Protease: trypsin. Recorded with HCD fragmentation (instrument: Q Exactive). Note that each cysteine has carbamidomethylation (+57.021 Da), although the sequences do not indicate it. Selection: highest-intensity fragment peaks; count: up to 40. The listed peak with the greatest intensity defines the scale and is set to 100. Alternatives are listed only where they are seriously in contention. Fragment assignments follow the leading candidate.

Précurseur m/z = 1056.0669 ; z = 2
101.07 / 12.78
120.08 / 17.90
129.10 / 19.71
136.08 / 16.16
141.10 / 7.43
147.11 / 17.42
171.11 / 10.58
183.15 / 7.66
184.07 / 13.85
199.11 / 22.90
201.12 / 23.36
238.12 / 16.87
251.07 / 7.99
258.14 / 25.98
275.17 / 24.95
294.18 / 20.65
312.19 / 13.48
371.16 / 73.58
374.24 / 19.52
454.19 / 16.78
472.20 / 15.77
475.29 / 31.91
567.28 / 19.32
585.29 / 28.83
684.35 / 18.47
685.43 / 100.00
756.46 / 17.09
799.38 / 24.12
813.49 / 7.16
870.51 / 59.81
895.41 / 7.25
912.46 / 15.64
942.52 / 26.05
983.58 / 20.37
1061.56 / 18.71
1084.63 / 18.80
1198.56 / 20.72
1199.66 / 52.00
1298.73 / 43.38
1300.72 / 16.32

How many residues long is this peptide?
21 amino acid residues.

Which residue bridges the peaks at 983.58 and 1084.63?
The two peaks differ by 101.05; this matches threonine (T), residue mass 101.05.

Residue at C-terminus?
Lysine, i.e. K.

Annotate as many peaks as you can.
* 147.11 = y1+
* 275.17 = y2+
* 374.24 = y3+
* 475.29 = y4+
* 685.43 = y6+
* 756.46 = y7+
* 813.49 = y8+
* 870.51 = y9+
* 983.58 = y10+
* 1084.63 = y11+
* 1199.66 = y12+
* 1298.73 = y13+
* 912.46 = b9+
* 129.10 = y1-H2O+
* 258.14 = y2-NH3+
* 201.12 = a2+
* 171.11 = int(LG)
* 199.11 = int(PT)
* 294.18 = int(LPT-H2O)
* 312.19 = int(LPT)
* 371.16 = int(PTGD)
* 472.20 = int(PTGDT)
* 585.29 = int(PTGDTL)
* 101.07 = imm. Q

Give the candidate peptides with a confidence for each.
DLPTGDTLVDTLGGAPLTVQK
Probability: 0.98

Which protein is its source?
FAS1 domain-containing protein (D9Q98_005864, A0A9D4TXN0), residues 330 to 350.

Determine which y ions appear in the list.
y1, y2, y3, y4, y6, y7, y8, y9, y10, y11, y12 and y13.

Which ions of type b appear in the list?
b9.